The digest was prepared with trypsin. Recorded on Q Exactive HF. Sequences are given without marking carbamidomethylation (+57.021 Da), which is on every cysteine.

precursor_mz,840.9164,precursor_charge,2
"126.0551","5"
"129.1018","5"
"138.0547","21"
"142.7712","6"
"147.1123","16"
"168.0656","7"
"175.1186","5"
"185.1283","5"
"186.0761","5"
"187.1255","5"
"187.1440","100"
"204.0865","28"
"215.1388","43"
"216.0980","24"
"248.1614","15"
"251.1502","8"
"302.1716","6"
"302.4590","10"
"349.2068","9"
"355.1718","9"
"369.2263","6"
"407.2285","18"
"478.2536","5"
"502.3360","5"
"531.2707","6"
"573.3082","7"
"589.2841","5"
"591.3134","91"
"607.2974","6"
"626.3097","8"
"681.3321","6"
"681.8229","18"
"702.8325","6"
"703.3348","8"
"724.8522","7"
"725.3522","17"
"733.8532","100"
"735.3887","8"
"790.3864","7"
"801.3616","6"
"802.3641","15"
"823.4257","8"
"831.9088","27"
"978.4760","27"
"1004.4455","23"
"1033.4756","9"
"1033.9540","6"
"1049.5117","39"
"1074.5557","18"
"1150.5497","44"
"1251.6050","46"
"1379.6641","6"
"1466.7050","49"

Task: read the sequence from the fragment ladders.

Precursor: m/z 840.9164; charge: 2+; neutral mass: 1679.818 Da.

Take water plus a proton (19.018) as the start and read the y series from the C-terminus:
y1 147.1123: +128.0945 = K
y2 248.1614: +101.0491 = T
y3 349.2068: +101.0454 = T
y4 478.2536: +129.0468 = E
y5 607.2974: +129.0438 = E
y6 735.3887: +128.0913 = K
y8 978.4760: +243.0873 = tentatively D + Q, or E + N, or G + W, order unknown
y9 1049.5117: +71.0357 = A
y10 1150.5497: +101.0380 = T
y11 1251.6050: +101.0553 = T
y12 1379.6641: +128.0591 = Q
y13 1466.7050: +87.0409 = S
What remains between the final y ion and the whole peptide (MH+)? 214.12 = tentatively L/I + T, order unknown

b ladder as read from the N-terminus, with a proton (1.007) as the base:
b2 215.1388: +214.1315 = tentatively L/I + T, order unknown
b3 302.1716: +87.0328 = S
b5 531.2707: +229.0991 = tentatively Q + T, order unknown
b 1074.5557: +543.2850 = a gap (residues unknown)

So far the sequence reads (214.1315 Da)SQTTA(243.0873 Da)KEETTK, with masses in place of the unread parts.

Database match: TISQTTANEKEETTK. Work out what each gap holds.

Gap 214.1315 -> TI (214.132)
Gap 243.0873 -> NE (243.086)
Calculated mass 1679.821 Da; observed 1679.818 Da.

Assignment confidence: 99%
Annotated peaks: y1-H2O 129.1018 | y1 147.1123 | a2 187.1440 | b2 215.1388 | internal SQ 216.0980 | y2 248.1614 | b3 302.1716 | y3 349.2068 | y4 478.2536 | b5 531.2707 | y5-H2O 589.2841 | y5 607.2974 | y11^2 626.3097 | y12-H2O^2 681.3321 | y12-NH3^2 681.8229 | y13-H2O^2 724.8522 | y13-NH3^2 725.3522 | y13^2 733.8532 | y6 735.3887 | y14^2 790.3864 | parent-H2O^2 831.9088 | y8 978.4760 | y9 1049.5117 | b10 1074.5557 | y10 1150.5497 | y11 1251.6050 | y12 1379.6641 | y13 1466.7050